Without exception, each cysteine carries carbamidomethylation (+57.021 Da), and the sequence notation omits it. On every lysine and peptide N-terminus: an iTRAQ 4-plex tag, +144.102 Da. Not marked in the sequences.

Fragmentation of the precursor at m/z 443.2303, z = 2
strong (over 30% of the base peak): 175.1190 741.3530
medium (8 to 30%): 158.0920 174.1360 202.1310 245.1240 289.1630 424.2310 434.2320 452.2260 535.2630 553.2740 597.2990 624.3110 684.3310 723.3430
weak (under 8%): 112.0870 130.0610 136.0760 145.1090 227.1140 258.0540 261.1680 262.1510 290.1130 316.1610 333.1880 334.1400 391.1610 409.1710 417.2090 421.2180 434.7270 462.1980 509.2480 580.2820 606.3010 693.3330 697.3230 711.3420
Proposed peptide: GSYTASR
Estimated probability: 0.99
PTMs: only the fixed ones | Theoretical neutral mass: 884.4474 Da | Error: -1.5 ppm | Explained intensity: 64% | Protein match: Succinate--CoA ligase [ADP/GDP-forming] subunit alpha, mitochondrial (Suclg1, Q9WUM5) | Measured neutral mass: 884.446 Da | Cleavage: one end was not made by the enzyme | Residues the ladder does not order: none
Fragment assignments: 175.1190 = y1 | 262.1510 = y2 | 333.1880 = y3 | 434.2320 = y4 | 597.2990 = y5 | 684.3310 = y6 | 202.1310 = b1 | 289.1630 = b2 | 452.2260 = b3 | 553.2740 = b4 | 624.3110 = b5 | 711.3420 = b6 | 158.0920 = y1-NH3 | 245.1240 = y2-NH3 | 316.1610 = y3-NH3 | 417.2090 = y4-NH3 | 535.2630 = b4-H2O | 606.3010 = b5-H2O | 693.3330 = b6-H2O | 174.1360 = a1 | 261.1680 = a2 | 424.2310 = a3 | 112.0870 = immonium R-NH3 | 136.0760 = immonium Y | 145.1090 = tag ion

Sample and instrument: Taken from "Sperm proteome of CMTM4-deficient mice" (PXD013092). Sample: Mus musculus. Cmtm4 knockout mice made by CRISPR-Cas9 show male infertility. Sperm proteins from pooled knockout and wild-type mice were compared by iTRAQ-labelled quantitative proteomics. Conditions of this sample: material: sperm; itraq mix: Cmtm4 knockout and wild type. Proteolysis: trypsin. The instrument used was Q Exactive.